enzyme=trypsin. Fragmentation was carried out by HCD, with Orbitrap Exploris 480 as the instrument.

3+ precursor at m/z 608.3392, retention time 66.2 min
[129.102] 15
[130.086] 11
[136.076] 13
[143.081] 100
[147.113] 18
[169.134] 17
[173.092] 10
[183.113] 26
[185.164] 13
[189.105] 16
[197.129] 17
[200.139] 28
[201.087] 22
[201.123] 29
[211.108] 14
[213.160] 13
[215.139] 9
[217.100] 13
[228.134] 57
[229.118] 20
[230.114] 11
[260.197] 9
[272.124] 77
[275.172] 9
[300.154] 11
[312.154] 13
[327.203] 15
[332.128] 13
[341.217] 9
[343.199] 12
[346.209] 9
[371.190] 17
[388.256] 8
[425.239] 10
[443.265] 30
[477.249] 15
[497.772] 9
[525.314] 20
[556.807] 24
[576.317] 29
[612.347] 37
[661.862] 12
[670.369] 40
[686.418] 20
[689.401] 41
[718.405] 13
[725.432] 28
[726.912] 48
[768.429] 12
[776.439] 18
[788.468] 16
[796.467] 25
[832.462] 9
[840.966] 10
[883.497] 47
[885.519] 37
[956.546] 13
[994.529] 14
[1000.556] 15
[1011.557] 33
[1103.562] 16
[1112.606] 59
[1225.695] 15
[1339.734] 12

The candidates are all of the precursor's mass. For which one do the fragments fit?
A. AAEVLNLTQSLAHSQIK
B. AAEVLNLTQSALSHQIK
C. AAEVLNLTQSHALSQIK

Answer: B

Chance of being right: 99%
Fragment matches:
y1	147.113
y2	260.197
y3	388.256
y4	525.314
y5	612.347
y6	725.432
y7	796.467
y8	883.497
y9	1011.557
y10	1112.606
y10^2	556.807
y11	1225.695
y12	1339.734
y12^2	670.369
y13^2	726.912
y14^2	776.439
y15^2	840.966
b2	143.081
b3	272.124
b4	371.190
y1-H2O	129.102
y1-NH3	130.086
y9-NH3	994.529
y9-NH3^2	497.772
y12-NH3^2	661.862
y13-NH3^2	718.405
y15-NH3^2	832.462
a4	343.199
internal-AE-CO	173.092
internal-LS-H2O	183.113
internal-VL-CO	185.164
internal-LT-H2O	197.129
internal-LN-CO	200.139
internal-AE	201.087
internal-LS	201.123
internal-EV-H2O	211.108
internal-VL	213.160
internal-LT	215.139
internal-LN	228.134
internal-EV	229.118
internal-TQ	230.114
internal-AEV	300.154
internal-VLN	327.203
internal-LNL	341.217